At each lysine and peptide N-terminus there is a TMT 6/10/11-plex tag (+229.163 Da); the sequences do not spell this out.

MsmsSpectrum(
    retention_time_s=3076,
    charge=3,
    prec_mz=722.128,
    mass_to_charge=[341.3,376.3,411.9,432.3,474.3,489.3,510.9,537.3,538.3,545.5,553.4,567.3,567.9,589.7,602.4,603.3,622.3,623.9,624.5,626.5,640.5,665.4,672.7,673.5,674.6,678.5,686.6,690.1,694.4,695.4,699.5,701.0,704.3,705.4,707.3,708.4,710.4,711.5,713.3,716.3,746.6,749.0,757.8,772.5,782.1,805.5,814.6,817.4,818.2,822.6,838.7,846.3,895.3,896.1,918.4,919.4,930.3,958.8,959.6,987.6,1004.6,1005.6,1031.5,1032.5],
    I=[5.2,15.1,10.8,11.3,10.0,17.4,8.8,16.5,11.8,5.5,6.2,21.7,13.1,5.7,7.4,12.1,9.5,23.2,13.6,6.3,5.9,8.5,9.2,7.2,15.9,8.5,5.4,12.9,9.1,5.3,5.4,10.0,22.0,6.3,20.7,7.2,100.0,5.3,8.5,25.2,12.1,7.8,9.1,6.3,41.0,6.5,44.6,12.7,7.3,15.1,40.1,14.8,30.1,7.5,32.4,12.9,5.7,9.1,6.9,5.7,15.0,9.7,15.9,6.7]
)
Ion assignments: y4 (474.3), y5 (603.3), y7 (817.4), y8 (918.4), y9 (1031.5), b5 (822.6), b5²⁺ (411.9), b7²⁺ (510.9), b8²⁺ (567.3), b10²⁺ (674.6), b13²⁺ (846.3), b14²⁺ (895.3), b5-NH3 (805.5), b10-H2O²⁺ (665.4), b12-H2O²⁺ (772.5), b9²⁺ or y11²⁺ (623.9), y7 M+1 (818.2), y9 M+1 (1032.5)
Top candidate: RLPILPTLLTTLEVSLR (99%)
Mods: only the fixed ones
Chemical formula: C97[13C]4H179N24[15N]O26
Bonds covered: 8 of 16
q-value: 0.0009
Source protein: Nucleoporin NUP188 (NUP188, Q5SRE5)
Residues: 1309-1325
Species: Homo sapiens
Neutral mass: 2163.362 Da

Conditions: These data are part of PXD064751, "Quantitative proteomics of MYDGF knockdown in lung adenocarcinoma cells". Taxon: Homo sapiens. Digestion was done with trypsin. Peptides were fragmented with CID and the spectra were recorded on Orbitrap Fusion Lumos. Fragment masses are of low resolution, good to about 0.5 m/z.